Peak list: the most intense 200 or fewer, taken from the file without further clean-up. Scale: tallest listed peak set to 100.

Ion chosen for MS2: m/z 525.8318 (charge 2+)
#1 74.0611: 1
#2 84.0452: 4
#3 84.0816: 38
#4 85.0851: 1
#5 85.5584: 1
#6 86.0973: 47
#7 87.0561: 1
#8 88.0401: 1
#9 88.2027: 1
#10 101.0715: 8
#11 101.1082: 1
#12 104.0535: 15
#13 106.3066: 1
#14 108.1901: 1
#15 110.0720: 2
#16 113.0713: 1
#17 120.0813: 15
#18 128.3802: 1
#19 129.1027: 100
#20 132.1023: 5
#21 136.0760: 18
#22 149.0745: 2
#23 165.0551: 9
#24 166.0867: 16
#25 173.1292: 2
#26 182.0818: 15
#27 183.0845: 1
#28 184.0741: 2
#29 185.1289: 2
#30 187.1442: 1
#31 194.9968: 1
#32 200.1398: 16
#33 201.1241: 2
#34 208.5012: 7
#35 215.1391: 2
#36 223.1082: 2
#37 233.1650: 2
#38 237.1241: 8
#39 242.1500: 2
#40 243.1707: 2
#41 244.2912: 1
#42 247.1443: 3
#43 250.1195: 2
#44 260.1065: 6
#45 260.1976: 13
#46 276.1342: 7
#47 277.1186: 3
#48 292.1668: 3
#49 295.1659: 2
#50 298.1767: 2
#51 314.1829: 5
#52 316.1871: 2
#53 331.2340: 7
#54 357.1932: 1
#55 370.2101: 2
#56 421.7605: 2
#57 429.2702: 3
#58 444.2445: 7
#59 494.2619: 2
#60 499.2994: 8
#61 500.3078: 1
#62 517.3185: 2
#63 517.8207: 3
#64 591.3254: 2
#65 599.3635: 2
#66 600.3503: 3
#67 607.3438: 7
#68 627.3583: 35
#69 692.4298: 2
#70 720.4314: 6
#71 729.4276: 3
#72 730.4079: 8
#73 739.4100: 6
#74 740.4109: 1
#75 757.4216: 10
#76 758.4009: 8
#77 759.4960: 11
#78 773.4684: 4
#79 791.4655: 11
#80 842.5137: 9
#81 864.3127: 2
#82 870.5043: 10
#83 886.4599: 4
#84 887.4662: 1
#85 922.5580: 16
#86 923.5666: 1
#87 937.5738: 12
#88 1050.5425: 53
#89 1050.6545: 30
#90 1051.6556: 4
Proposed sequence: KYTTLIAKL [0.99]
Elemental formula: C50H87N11O13 | Theoretical neutral mass: 1049.6485 Da | Share of listed intensity explained: 33% | Protein's organism: Homo sapiens | Neutral mass: 1049.649 Da | Order not fixed by the main ion series: none
Peaks accounted for: 132.10 = y1; 260.20 = y2; 331.23 = y3; 759.50 = y7; 922.56 = y8; 292.17 = b2; 494.26 = b4; 607.34 = b5; 720.43 = b6; 791.47 = b7; 243.17 = y2-NH3; 101.11 = a1; 692.43 = a6; 517.32 = parent-NH3 2+; 1050.65 = parent; 298.18 = int. TTL-H2O; 316.19 = int. TTL; 429.27 = int. TTLI; 74.06 = Imm-T; 84.08 = Imm-K-NH3; 86.10 = Imm-L/I; 136.08 = Imm-Y; 85.09 = Imm-K-NH3 isotope; 923.57 = y8 isotope; 1051.66 = parent isotope

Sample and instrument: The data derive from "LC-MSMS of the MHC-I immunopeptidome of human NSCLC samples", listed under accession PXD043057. This sample is of Homo sapiens origin. Sample details: material: lung tumor tissue; clinical group: non-small cell lung carcinoma; extract: MHC class I immunoprecipitation (W6/32), eluted peptides. Sample preparation did not include digestion with a protease. MS/MS acquired on orbitrap.